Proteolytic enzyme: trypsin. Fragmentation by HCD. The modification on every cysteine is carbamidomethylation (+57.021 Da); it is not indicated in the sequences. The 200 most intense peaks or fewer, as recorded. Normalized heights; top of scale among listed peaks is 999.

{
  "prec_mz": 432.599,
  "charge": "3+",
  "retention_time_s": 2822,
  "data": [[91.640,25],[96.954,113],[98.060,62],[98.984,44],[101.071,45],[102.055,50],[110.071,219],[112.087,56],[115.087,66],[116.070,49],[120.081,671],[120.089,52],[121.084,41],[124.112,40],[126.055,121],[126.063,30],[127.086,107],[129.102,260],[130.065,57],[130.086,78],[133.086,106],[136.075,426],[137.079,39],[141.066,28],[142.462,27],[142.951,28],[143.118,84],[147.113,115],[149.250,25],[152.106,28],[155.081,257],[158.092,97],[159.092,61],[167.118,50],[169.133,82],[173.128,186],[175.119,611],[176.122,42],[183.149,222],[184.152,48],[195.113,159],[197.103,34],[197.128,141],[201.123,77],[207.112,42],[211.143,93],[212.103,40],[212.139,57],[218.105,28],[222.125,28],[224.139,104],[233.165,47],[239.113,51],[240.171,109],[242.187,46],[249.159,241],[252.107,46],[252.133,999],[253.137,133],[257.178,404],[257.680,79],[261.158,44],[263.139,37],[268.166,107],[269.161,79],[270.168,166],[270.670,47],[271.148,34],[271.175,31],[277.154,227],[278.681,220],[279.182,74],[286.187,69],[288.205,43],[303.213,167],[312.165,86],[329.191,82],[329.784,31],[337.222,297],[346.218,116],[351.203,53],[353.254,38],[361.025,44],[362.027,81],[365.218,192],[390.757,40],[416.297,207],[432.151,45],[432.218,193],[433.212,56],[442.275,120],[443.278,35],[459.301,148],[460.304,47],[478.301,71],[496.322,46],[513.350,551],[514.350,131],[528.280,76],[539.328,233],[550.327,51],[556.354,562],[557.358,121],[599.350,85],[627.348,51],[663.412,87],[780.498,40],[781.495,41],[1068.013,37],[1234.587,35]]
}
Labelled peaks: R-NH3 immonium at 112.087 | Y immonium at 136.075 | Y immonium M+1 at 137.079 | y(1)-NH3 at 158.092 | y(1) at 175.119 | y(1) M+1 at 176.122 | a(2) at 249.159 | int PPG at 252.133 | int PPG M+1 at 253.137 | int PGI at 268.166 | y(4)-NH3++ at 270.168 | y(4)-NH3++ M+1 at 270.670 | b(2) at 277.154 | y(4)++ at 278.681 | y(4)++ M+1 at 279.182 | y(2)-NH3 at 329.191 | y(2) at 346.218 | int VPPG at 351.203 | int PPGI at 365.218 | y(3)-NH3 at 442.275 | y(3)-NH3 M+1 at 443.278 | y(3) at 459.301 | y(3) M+1 at 460.304 | int PGIPL at 478.301 | y(4)-NH3 at 539.328 | y(4) at 556.354 | y(4) M+1 at 557.358 | a(6) at 599.350 | b(6) at 627.348
Possible sequences:
  IYVPPGIPLK[Carbamyl]R, 0.85
Matched intensity: 41% | Bonds covered: 6 of 10 | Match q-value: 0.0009